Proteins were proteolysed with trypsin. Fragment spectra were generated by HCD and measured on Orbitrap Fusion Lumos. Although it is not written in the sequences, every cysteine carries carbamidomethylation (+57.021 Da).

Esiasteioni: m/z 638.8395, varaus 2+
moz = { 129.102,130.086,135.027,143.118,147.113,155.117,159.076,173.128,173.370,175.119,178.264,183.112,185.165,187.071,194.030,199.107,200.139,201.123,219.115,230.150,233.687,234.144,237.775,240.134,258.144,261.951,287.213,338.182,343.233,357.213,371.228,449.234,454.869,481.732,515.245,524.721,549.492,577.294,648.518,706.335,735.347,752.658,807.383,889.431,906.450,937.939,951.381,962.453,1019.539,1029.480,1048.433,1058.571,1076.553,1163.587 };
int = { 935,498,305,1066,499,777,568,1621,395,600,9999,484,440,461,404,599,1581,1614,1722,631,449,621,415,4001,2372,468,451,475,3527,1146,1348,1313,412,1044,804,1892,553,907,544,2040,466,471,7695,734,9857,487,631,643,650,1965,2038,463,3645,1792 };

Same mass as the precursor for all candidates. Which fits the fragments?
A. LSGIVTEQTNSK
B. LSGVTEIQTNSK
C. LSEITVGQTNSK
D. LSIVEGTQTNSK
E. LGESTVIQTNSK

Choice A (LSGIVTEQTNSK). Matched b and y ion counts: 13 for A, 10 for B, 7 for C, 7 for D and 5 for E.

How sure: very strong, 99%
Fragment matches: y1-H2O 129.102, y1-NH3 130.086, y1 147.113, a2 173.128, b2-H2O 183.112, b2 201.123, a3 230.150, y2 234.144, b3-H2O 240.134, b3 258.144, a4 343.233, internal SGIV 357.213, b4 371.228, y4 449.234, y5 577.294, y6 706.335, y7 807.383, y8-NH3 889.431, y8 906.450, y9 1019.539, y10 1076.553, y11 1163.587